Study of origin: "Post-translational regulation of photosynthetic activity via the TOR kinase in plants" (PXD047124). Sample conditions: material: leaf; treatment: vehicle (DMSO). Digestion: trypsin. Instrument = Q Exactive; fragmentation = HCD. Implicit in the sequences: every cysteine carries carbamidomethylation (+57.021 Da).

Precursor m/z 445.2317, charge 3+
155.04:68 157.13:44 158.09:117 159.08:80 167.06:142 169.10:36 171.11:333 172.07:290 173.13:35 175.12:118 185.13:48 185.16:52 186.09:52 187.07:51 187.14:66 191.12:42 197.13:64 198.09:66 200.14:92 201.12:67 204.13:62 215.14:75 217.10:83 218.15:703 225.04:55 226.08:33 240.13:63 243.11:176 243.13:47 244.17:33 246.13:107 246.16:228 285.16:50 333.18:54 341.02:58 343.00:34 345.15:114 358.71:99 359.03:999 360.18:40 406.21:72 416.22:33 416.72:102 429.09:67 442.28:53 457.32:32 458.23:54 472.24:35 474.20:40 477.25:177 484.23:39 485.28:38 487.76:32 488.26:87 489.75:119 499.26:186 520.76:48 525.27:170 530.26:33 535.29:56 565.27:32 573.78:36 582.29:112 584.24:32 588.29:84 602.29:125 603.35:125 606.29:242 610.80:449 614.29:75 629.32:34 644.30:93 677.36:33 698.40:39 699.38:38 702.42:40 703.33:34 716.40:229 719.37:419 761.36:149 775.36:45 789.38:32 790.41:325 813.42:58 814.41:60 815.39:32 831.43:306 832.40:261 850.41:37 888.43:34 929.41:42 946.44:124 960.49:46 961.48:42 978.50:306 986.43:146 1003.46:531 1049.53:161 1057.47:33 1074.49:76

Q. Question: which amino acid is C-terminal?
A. Residue: lysine (K).

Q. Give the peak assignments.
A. 218.15: y2, 333.18: y3, 716.40: y6, 358.71: y6^2, 831.43: y7, 416.22: y7^2, 978.50: y8, 489.75: y8^2, 1049.53: y9, 525.27: y9^2, 582.29: y10^2, 610.80: y11^2, 171.11: b2, 285.16: b3, 888.43: b8, 200.14: y2-18, 201.12: y2-17, 698.40: y6-18, 699.38: y6-17, 813.42: y7-18, 814.41: y7-17, 960.49: y8-18, 961.48: y8-17, 573.78: y10-17^2, 602.29: y11-17^2, 243.11: int(GNA), 499.26: int(DNRI)

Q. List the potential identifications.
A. IGNAFDNRIDAK
Assignment confidence: firm, 99%
Another precursor seems to contribute: VALEACVK, 2+, precursor 445.24. Ions: 406.21: y3, 477.25: y4, 606.29: y5, 644.30: b6, 719.37: y6, 790.41: y7